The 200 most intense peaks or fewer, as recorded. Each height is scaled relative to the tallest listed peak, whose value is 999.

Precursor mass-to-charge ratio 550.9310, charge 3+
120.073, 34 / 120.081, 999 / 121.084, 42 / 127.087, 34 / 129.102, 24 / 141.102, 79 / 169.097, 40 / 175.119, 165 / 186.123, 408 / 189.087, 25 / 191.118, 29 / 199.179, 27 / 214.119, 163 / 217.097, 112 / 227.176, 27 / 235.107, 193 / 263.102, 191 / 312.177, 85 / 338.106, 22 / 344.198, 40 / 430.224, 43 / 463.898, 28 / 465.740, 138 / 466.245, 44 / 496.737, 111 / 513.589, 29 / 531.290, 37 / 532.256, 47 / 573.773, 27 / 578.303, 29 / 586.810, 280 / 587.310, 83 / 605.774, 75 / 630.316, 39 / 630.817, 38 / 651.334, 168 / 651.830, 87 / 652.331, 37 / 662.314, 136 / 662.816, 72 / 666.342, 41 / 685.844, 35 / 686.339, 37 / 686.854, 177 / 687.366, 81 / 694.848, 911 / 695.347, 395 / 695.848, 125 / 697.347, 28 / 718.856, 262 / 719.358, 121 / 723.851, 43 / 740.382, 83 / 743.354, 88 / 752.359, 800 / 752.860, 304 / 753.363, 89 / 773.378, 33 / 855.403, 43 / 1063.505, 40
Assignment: FDSEK[GG]AGDREVQR [firm]
Theoretical neutral mass: 1649.7758 Da | Intensity explained: 67% | Organism: Mus musculus | Neutral mass: 1649.771 Da
Assigned peaks: {"120.081": "imm. F", "121.084": "imm. F+i", "175.119": "y1", "235.107": "a2", "263.102": "b2", "344.198": "y5^2", "430.224": "y7^2", "465.740": "y8^2", "466.245": "y8^2+i", "531.290": "y4", "578.303": "y9-NH3^2", "586.810": "y9^2", "587.310": "y9^2+i", "651.334": "y10^2", "651.830": "y10^2+i", "652.331": "y10^2+2i", "685.844": "y11-H2O^2", "686.339": "y11-NH3^2", "694.848": "y11^2", "695.347": "y11^2+i", "695.848": "y11^2+2i", "743.354": "y12-H2O^2", "752.359": "y12^2", "752.860": "y12^2+i", "753.363": "y12^2+2i"}

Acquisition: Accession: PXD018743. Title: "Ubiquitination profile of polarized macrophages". Sample origin: Mus musculus. Urea lysis, DTT reduction, iodoacetamide alkylation, trypsin digestion, C18 desalting, K-ε-GG antibody enrichment (PTMScan); nanoLC on 30 cm C18 column, Q Exactive Plus data-dependent top 10, positive mode. Recorded for this sample: material: macrophages; treatment: lipopolysaccharide; extract: K-ε-GG ubiquitin remnant peptide enrichment. Protease for the digest: trypsin. Acquired with HCD fragmentation.